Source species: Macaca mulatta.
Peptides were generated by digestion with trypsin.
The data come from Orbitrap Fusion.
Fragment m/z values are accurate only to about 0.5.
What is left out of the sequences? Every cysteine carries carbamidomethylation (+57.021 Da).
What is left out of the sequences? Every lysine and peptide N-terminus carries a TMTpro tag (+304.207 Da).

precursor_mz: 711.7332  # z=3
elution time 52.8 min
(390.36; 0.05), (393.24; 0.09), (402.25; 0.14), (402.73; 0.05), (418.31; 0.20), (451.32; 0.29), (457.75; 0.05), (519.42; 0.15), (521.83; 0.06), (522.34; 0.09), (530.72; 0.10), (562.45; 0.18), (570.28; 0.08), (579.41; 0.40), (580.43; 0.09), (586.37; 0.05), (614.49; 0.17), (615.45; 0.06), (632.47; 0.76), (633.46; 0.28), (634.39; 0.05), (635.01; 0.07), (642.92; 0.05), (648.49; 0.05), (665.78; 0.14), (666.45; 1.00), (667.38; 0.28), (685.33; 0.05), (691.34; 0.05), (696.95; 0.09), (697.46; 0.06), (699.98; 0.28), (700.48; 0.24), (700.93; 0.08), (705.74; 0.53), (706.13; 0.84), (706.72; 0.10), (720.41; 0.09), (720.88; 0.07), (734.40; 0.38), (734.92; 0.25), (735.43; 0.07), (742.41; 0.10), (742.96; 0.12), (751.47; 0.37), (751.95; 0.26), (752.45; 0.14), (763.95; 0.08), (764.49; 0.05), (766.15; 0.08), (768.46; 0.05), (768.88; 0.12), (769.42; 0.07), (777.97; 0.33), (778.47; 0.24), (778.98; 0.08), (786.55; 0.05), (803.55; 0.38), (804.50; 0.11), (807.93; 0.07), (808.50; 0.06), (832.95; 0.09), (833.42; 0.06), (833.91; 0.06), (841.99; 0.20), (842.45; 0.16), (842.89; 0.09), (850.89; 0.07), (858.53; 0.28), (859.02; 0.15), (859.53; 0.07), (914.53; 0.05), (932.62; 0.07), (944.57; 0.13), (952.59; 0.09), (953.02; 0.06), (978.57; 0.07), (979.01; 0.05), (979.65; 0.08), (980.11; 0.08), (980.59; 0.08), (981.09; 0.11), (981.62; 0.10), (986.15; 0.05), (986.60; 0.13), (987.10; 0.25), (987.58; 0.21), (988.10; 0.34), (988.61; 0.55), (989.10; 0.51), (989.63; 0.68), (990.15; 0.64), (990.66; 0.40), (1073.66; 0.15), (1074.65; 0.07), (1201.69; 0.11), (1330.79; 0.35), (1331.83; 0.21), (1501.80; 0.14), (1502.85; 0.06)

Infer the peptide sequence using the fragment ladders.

Precursor: m/z 711.7332; charge: 3+; neutral mass: 2132.178 Da.

y ions read from the C-terminal end; the starting point is water plus a proton (19.018):
y1 451.32: +432.30 = K(+304.21)
y2 579.41: +128.09 = Q
y3 666.45: +87.04 = S
y4 803.55: +137.10 = H
y5 932.62: +129.07 = E
y 1501.80: +569.18 = possibly H + K(+304.21) (order not shown)
Delta (MH+ - last y): 631.39 = an unresolved gap

b series | from N-terminus | start H+ (1.007):
b1 418.31: +417.30 = L/I with the terminal +304.21
b2 519.42: +101.11 = T
b3 632.47: +113.05 = L/I
b 944.57: +312.10 = a mass that would fit R + R
b 1073.66: +129.09 = E
b 1201.69: +128.03 = Q
b 1330.79: +129.10 = E

These steps get as far as LTL[gap 312.10]EQEHSQK, leaving the gaps open. L stands for leucine or isoleucine, which have the same mass.

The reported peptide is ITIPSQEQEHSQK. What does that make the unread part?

PSQ weighs 312.143, for the gap of 312.10.
Calculated mass 2132.172 Da; observed 2132.178 Da.

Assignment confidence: secure
Fragment ions: a1 390.36 | y4^2 402.25 | b1 418.31 | y1 451.32 | b2 519.42 | y6-H2O^2 521.83 | y6^2 530.72 | y2 579.41 | y2+i 580.43 | y7-H2O^2 586.37 | b3-H2O 614.49 | b3-H2O+i 615.45 | b3 632.47 | b3+i 633.46 | y3-H2O 648.49 | b9^2 665.78 | y3 666.45 | y3+i 667.38 | precursor-H2O^3 706.13 | b10^2 734.40 | y10-H2O^2 742.41 | y10^2 751.47 | b11^2 777.97 | y4-NH3 786.55 | y4 803.55 | y4+i 804.50 | y11^2 807.93 | b12-H2O^2 832.95 | b12^2 841.99 | y12^2 858.53 | y5-H2O 914.53 | y5 932.62 | b6 944.57 | b7 1073.66 | b7+i 1074.65 | b8 1201.69 | b9 1330.79 | b9+i 1331.83 | y10 1501.80 | y10+i 1502.85